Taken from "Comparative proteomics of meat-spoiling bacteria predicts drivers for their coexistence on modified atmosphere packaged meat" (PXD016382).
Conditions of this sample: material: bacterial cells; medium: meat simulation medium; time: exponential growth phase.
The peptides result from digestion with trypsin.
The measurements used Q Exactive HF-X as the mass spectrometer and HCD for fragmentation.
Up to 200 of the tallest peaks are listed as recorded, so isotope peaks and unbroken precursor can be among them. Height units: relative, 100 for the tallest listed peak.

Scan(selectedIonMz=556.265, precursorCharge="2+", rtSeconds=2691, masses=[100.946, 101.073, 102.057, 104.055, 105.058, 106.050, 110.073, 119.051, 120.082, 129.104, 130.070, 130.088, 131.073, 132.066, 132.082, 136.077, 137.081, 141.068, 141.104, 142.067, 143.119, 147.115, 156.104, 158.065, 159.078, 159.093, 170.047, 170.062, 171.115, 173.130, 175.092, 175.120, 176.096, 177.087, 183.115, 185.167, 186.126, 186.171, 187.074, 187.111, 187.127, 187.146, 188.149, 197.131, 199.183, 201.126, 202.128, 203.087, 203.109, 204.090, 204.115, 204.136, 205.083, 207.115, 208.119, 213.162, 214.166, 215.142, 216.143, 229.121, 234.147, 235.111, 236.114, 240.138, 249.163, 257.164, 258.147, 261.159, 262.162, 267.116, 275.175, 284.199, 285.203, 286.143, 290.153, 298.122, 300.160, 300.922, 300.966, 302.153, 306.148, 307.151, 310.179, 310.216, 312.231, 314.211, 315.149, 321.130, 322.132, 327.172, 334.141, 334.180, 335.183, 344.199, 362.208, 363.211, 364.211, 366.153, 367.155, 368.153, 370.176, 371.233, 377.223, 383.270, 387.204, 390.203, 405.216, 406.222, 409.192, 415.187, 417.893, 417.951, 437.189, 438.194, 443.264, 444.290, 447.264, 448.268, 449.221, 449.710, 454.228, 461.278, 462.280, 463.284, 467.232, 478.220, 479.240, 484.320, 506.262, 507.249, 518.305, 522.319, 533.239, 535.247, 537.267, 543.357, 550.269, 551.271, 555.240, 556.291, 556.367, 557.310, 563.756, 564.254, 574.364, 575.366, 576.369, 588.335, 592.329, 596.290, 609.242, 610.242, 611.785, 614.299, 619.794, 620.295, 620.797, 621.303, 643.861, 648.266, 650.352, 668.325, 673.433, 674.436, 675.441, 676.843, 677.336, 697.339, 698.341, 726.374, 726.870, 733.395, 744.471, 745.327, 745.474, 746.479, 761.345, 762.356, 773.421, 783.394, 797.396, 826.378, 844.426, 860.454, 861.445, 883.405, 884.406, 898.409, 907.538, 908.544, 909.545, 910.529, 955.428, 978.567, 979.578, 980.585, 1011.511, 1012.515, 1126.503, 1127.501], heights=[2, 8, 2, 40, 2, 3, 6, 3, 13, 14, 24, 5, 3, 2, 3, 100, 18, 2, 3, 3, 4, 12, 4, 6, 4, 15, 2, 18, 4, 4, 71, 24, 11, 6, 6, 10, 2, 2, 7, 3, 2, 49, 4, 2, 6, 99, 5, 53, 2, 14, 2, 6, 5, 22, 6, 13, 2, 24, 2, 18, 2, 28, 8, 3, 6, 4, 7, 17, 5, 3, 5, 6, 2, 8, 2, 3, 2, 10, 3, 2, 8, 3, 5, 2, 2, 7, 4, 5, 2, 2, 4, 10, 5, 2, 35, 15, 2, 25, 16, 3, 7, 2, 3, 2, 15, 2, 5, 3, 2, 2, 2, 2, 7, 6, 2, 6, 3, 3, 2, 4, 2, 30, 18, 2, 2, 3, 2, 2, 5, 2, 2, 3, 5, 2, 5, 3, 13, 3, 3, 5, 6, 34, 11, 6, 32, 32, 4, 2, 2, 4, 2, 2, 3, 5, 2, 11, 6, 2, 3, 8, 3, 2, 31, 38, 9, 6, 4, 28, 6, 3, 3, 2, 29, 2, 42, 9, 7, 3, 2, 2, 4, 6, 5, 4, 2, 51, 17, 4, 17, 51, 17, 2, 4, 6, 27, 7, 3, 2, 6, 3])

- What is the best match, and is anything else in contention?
  DIGEFYPDR [confident]

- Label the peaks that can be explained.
  175.12 → y1
290.15 → y2
387.20 → y3
550.27 → y4
697.34 → y5
826.38 → y6
883.41 → y7
229.12 → b2
286.14 → b3
415.19 → b4
370.18 → y3-17
533.24 → y4-17
201.13 → a2
258.15 → a3
300.16 → internal IGE
334.14 → internal GEF
102.06 → imm E
120.08 → imm F
136.08 → imm Y
137.08 → imm Y 13C
202.13 → a2 13C
551.27 → y4 13C
698.34 → y5 13C
884.41 → y7 13C
Probably mixed in: TLVLIGNGHIDENDR (3+), giving b2 215.14, b3 314.21, y5 648.27, y7 898.41, y8 955.43, y10 1126.50